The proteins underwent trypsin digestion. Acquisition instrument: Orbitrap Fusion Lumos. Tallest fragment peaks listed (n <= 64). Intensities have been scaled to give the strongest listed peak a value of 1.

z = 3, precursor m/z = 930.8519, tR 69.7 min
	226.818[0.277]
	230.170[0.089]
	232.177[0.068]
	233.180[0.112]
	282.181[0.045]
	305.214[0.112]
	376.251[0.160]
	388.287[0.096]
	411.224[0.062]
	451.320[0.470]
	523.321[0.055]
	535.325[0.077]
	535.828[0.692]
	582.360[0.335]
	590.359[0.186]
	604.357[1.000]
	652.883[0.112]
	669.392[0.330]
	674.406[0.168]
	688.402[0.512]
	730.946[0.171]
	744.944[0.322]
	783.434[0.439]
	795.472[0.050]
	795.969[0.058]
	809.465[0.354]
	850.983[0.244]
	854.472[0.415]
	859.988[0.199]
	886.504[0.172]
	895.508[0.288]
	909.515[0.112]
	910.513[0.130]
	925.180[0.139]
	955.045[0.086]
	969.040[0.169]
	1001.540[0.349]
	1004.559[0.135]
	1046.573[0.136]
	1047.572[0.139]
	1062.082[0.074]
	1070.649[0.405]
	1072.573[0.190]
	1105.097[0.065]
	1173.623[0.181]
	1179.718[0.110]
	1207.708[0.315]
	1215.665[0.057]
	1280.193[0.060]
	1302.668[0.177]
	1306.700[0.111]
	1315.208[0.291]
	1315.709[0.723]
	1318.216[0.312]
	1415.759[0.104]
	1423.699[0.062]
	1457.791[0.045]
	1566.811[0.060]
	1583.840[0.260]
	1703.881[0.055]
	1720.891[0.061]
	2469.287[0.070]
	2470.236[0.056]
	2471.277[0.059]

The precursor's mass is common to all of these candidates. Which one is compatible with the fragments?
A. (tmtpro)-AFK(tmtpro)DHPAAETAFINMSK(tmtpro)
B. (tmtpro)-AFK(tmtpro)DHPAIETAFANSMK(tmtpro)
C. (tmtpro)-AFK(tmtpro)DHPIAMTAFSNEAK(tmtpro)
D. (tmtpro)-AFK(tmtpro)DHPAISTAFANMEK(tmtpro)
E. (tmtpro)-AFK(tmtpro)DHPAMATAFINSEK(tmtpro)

B.

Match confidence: confident, 99%
Ions assigned: internal PAI (282.181), cleaved tag (305.214), b(1) (376.251), internal PAIE (411.224), y(1) (451.320), b(2) (523.321), b(4)^2 (535.828), y(2) (582.360), b(5)^2 (604.357), b(6)^2 (652.883), y(3) (669.392), b(7)^2 (688.402), b(8)^2 (744.944), y(4) (783.434), b(9)^2 (809.465), b(10)-H2O^2 (850.983), y(5) (854.472), b(10)^2 (859.988), b(11)-H2O^2 (886.504), b(11)^2 (895.508), precursor-NH3^3 (925.180), b(12)^2 (969.040), y(6) (1001.540), b(13)^2 (1004.559), b(4) (1070.649), y(7) (1072.573), b(15)^2 (1105.097), y(8) (1173.623), a(5) (1179.718), b(5) (1207.708), y(9) (1302.668), y(10) (1415.759), y(12)-NH3 (1566.811), y(12) (1583.840), y(13)-NH3 (1703.881), y(13) (1720.891)